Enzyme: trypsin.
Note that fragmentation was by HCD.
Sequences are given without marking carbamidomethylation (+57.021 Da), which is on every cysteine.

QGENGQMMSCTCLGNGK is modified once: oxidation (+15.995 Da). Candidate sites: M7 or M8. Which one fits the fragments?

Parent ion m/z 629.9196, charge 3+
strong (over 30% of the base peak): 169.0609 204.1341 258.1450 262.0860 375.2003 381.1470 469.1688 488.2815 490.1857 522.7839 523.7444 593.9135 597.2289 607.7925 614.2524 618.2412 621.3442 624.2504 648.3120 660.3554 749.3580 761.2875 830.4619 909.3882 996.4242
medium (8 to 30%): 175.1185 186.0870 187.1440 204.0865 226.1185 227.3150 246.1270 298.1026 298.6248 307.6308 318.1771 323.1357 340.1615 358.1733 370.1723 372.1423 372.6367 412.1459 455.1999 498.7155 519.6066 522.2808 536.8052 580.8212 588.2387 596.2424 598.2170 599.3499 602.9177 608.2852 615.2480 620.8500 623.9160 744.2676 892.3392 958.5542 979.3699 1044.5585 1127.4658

b7 at 761.2875 and y10 at 1127.4658 can be matched with the modification on M7, but not with it on M8. site: M7 | peptide: QGENGQM[Oxidation]MSCTCLGNGK.

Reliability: 99%
Identified fragments: 749.3580 is y7, 909.3882 is y8, 996.4242 is y9, 375.2003 is y4, 648.3120 is y6, 204.1341 is y2, 488.2815 is y5, 624.2504 is precursor-NH3+++, 761.2875 is b7, 614.2524 is b6, 597.2289 is b6-NH3, 169.0609 is b2-NH3, 469.1688 is b5-NH3, 262.0860 is internal-CT, 318.1771 is y3, 1127.4658 is y10, 455.1999 is y8++, 596.2424 is b6-H2O, 623.9160 is precursor-H2O+++, 412.1459 is b4-NH3, 186.0870 is b2, 498.7155 is y9++, 298.1026 is b3-NH3, 358.1733 is y4-NH3, 979.3699 is b9, 744.2676 is b7-NH3
Probably co-isolated: VSNKGLPSSIEK (2+), giving 599.3499 is b6, 660.3554 is y6, 830.4619 is y8, 958.5542 is y9